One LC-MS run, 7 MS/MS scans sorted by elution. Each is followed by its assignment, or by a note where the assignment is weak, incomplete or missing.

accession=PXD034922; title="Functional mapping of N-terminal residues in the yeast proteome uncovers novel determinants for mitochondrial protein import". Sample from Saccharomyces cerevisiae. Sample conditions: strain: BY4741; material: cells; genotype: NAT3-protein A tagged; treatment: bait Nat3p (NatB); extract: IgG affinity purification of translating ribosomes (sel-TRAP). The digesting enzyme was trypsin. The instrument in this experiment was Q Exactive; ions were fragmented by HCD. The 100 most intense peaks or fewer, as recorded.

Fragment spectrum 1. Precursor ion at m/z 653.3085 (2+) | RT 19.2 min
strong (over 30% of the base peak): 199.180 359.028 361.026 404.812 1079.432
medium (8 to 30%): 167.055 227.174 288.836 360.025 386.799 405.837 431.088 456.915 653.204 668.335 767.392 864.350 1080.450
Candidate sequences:
- ILSQNEGGNDMK, probability 60%
Matched peaks: 199.18 [a(2)+], 1079.43 [y(10)+], 668.34 [b(6)-NH3+], 227.17 [b(2)+], 864.35 [y(8)+]

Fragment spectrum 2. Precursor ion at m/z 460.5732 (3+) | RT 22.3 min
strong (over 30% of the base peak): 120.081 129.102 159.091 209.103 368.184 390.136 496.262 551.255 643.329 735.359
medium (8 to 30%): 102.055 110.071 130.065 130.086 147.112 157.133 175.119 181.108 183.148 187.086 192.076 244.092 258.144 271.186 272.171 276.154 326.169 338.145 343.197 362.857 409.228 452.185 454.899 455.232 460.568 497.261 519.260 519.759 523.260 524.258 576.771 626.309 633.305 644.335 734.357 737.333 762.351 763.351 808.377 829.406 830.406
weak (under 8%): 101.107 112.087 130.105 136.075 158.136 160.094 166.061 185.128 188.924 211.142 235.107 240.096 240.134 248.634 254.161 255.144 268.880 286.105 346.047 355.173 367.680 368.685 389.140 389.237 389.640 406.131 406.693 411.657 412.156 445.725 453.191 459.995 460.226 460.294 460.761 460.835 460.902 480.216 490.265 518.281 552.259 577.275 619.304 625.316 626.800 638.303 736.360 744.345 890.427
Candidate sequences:
- KVDFKEDELEK, probability 99%
Matched peaks: 129.10 [y(1)-H2O+], 120.08 [imm. F], 147.11 [y(1)+], 519.26 [y(8)++], 762.35 [y(6)+], 130.09 [y(1)-NH3+], 626.31 [y(10)++], 454.90 [p-NH3+++], 455.23 [p-NH3+++ isotope], 102.06 [imm. E], 343.20 [b(3)+], 326.17 [b(3)-NH3+], 519.76 [y(8)++ isotope], 763.35 [y(6)+ isotope], 576.77 [y(9)++], 633.31 [y(5)+], 258.14 [y(2)-H2O+], 276.15 [y(2)+], 577.28 [y(9)++ isotope], 744.35 [y(6)-H2O+], 389.24 [y(3)+], 211.14 [b(2)-NH3+], 445.73 [y(7)++], 130.11 [y(1)-H2O+ isotope], 101.11 [a(1)+], 518.28 [y(4)+], 490.27 [b(4)+]

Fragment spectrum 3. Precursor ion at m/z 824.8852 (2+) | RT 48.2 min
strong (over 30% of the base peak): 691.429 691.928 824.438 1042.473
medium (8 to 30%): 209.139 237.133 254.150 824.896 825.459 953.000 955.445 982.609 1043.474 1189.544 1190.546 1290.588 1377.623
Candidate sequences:
- ASLSTFSSTFSDSPSK, probability 90%
Matched peaks: 1042.47 [y(10)+], 1189.54 [y(11)+], 824.90 [p++], 254.15 [b(3)-H2O+], 1377.62 [y(13)+], 1290.59 [y(12)+], 1190.55 [y(11)+ isotope], 1043.47 [y(10)+ isotope], 955.45 [y(9)+]

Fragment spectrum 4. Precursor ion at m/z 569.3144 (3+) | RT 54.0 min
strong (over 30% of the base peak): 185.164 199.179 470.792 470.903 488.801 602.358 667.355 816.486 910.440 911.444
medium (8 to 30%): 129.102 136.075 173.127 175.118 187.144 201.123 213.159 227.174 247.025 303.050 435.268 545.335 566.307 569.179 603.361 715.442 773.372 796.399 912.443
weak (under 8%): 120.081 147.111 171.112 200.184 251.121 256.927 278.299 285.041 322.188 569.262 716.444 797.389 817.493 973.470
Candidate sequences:
- VLSSDTSTVTIGSGLIR, probability 90%
Matched peaks: 602.36 [y(6)+], 185.16 [a(2)+], 816.49 [y(8)+], 603.36 [y(6)+ isotope], 175.12 [y(1)+], 715.44 [y(7)+], 545.34 [y(5)+], 213.16 [b(2)+], 773.37 [b(8)-H2O+], 973.47 [b(10)-H2O+], 817.49 [y(8)+ isotope], 716.44 [y(7)+ isotope]

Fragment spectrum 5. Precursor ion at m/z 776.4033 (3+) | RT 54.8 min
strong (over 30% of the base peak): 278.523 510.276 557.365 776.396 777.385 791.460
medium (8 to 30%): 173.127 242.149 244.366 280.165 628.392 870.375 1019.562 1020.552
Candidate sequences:
- EKDELLHVQDTPMYAPISLK, probability 60%
Matched peaks: 776.40 [p+++], 791.46 [y(7)+], 557.37 [y(5)+], 510.28 [y(9)++], 1019.56 [y(9)+], 628.39 [y(6)+]

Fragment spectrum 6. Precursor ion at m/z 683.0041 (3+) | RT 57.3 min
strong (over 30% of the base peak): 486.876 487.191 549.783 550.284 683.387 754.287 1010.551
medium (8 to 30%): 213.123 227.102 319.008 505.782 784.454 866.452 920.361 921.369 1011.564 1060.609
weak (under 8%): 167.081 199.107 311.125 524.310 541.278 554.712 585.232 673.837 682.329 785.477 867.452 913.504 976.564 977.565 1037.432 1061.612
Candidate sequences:
- NEHGMNAPSVPEFIYLTK, probability 90%
Matched peaks: 1010.55 [y(8)+], 754.29 [b(7)+], 505.78 [y(8)++], 920.36 [b(9)-H2O+], 784.45 [y(6)+], 921.37 [b(9)-H2O+ isotope], 913.50 [y(7)+], 1037.43 [b(10)+], 524.31 [y(4)+]

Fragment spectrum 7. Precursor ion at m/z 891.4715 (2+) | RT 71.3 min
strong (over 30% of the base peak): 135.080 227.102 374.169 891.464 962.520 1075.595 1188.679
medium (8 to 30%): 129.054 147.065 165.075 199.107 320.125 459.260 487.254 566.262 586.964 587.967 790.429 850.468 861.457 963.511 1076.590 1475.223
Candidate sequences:
- GYPEFLLTASNDLTIK, probability 90%
Matched peaks: 891.46 [p++], 962.52 [y(9)+], 1075.60 [y(10)+], 227.10 [int(PE)], 374.17 [int(PEF)], 1188.68 [y(11)+], 861.46 [y(8)+], 487.25 [int(PEFL)], 790.43 [y(7)+], 1076.59 [y(10)+ isotope], 199.11 [int(PE-CO)]